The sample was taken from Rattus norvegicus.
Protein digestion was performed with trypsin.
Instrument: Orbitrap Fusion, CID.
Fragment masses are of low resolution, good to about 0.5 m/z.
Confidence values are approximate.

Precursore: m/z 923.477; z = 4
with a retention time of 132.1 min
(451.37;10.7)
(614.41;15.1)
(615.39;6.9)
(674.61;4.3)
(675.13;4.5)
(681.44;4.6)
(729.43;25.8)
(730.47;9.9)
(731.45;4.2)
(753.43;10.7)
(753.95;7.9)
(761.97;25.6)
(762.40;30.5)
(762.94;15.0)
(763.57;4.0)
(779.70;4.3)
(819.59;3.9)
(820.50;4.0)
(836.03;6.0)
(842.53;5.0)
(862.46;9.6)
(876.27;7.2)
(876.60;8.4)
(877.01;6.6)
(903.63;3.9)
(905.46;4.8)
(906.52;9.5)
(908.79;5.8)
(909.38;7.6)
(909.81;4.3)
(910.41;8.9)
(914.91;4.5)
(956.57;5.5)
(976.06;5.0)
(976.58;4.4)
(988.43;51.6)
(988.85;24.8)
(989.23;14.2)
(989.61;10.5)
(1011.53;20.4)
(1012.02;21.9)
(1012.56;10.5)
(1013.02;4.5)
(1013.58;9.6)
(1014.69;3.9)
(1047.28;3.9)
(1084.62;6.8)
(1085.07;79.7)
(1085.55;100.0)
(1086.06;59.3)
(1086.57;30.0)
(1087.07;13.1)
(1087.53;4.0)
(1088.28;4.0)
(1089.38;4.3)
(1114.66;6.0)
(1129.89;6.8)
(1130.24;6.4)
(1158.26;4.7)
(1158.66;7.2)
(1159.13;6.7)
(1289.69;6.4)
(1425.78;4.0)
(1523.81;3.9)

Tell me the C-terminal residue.
K, that is, lysine.

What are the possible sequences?
#1 [+304.2054]-FSK[+304.2054]EEIDQM[+15.9949]FAAFPPDVTGNLDYK[+304.2054]: almost certain

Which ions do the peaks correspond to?
b13++ = 1085.55; y11++ = 762.40; y3+ = 729.43; b12++ = 1012.02; y2+ = 614.41; y1+ = 451.37; y3+ 13C = 730.47; y14++ = 906.52; y7+ = 1114.66; y5+ = 956.57; b11++ = 976.06; y4+ = 842.53; y10+ = 1425.78

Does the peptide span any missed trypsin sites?
After K3; 1 in total.

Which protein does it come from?
Myosin regulatory light chain 2, ventricular/cardiac muscle isoform (Myl2, P08733), residues 130 to 153 (shared; other genes: 1).

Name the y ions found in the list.
y1, y2, y3, y4, y5, y7, y10, y11 and y14.

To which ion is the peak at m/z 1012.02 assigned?
The ion b12++ gives the peak at m/z 1012.02; it corresponds to the first 12 residues (FSKEEIDQMFAA), charge 2+.